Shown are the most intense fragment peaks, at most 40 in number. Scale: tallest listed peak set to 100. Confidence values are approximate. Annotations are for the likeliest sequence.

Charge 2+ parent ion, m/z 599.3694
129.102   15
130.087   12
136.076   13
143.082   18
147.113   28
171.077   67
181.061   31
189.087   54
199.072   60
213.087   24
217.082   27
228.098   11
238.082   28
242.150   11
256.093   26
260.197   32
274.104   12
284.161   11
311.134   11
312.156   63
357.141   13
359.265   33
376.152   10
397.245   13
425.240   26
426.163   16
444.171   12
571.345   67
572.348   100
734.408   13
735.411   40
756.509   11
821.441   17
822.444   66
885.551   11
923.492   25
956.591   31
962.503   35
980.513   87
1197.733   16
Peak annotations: 756.509: y6 | 885.551: y7 | 956.591: y8 | 242.150: b2 | 1197.733: precursor
Best hit: LQAELKINIR - 55%
Measured neutral mass: 1196.724 Da

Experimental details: The sample material stems from Homo sapiens. The sample: strain: HEK293T; material: cell lysate pulldown; extract: neutravidin affinity pulldown. Protease for the digest: trypsin. The mass spectrometer used for acquisition was Orbitrap Exploris 480. Fragment peaks have been charge-reduced to 1+ wherever their charge could be determined.